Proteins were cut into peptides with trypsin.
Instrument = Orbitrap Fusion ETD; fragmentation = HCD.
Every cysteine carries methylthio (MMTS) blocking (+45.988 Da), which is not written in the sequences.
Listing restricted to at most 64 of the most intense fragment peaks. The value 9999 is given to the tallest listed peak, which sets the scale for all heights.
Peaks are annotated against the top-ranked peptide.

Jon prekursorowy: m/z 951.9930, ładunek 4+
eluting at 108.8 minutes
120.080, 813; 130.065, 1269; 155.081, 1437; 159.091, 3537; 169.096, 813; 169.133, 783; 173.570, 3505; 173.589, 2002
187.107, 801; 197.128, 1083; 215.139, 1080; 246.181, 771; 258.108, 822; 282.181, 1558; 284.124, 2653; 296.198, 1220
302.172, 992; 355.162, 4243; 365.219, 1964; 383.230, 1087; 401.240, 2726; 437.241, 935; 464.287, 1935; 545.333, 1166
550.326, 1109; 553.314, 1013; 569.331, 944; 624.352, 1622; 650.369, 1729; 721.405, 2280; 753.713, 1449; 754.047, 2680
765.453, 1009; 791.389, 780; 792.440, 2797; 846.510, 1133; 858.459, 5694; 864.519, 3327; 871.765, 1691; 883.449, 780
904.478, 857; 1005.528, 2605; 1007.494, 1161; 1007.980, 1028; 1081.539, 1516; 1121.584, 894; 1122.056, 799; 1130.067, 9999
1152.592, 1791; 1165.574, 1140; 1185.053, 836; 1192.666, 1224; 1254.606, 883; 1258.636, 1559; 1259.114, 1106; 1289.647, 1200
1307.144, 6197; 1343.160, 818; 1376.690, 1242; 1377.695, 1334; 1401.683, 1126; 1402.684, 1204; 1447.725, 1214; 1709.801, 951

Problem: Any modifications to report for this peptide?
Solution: No, none to report.

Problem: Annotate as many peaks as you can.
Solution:
1130.067 → y20++
1307.144 → y24++
858.459 → y8
355.162 → internal APGE
159.091 → immonium W
864.519 → b9
401.240 → b4
754.047 → y20+++ isotope
284.124 → internal PGE
1005.528 → y9
365.219 → internal PAPV
464.287 → internal PAPVV
1152.592 → y10
650.369 → internal PAPVVW
871.765 → y24+++
624.352 → internal PVVWAA
282.181 → b3-H2O
1081.539 → y19++
753.713 → y20+++
155.081 → internal PG
1377.695 → y12 isotope
1376.690 → y12
1192.666 → b12
296.198 → internal PVV
1447.725 → y13
1289.647 → y11
545.333 → y5
1165.574 → y21++
846.510 → b9-H2O
550.326 → internal PPELL
383.230 → b4-H2O
197.128 → internal PV
215.139 → internal LT
553.314 → internal PVVWA
765.453 → b8
302.172 → internal SLT
1709.801 → y15
569.331 → b6
437.241 → internal PPEL
258.108 → internal GEA
120.080 → immonium F
169.096 → b2-H2O
187.107 → b2
169.133 → internal PV-CO
246.181 → y2

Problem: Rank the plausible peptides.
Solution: VSLTPAPVVWAAPGEAPPELLCLASHFFPSEGLEVK - 0.99

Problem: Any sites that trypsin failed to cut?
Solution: The peptide contains none.

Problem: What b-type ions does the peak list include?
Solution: b2, b4, b6, b8, b9 and b12.